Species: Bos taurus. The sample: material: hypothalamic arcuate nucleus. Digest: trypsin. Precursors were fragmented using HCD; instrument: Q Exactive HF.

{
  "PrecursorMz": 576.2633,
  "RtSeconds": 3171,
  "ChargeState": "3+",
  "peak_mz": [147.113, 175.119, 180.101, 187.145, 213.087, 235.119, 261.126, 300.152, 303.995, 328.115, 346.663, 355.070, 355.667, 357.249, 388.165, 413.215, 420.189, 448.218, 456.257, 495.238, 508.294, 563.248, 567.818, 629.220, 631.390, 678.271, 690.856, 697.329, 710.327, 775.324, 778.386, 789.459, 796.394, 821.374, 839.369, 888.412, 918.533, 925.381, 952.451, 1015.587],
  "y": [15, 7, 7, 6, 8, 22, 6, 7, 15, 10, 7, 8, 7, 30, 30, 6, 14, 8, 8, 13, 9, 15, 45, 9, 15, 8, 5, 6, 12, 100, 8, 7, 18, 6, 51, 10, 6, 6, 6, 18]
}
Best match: PHLM(ox)SQELPDDWDK
Match confidence: secure
Modified residues: oxidation on M4
Backbone bonds with an ion: 9 of 13
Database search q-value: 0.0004
Source protein: Protein disulfide-isomerase (P4HB, P05307)
Position in protein: 355-368
Taxon: Bos taurus
Measured neutral mass: 1725.768 Da
Identified fragments:
  775.324 y6
  839.369 b7
  388.165 y6^2
  235.119 b2
  147.113 y1
  563.248 y4
  420.189 b7^2
  495.238 b4
  710.327 b6
  328.115 int. PDD
  888.412 y7
  629.220 int. PDDWD
  213.087 int. PD
  678.271 y5
  448.218 y3
  346.663 b6-H2O^2
  355.667 b6^2
  952.451 b8
  261.126 int. LM(ox)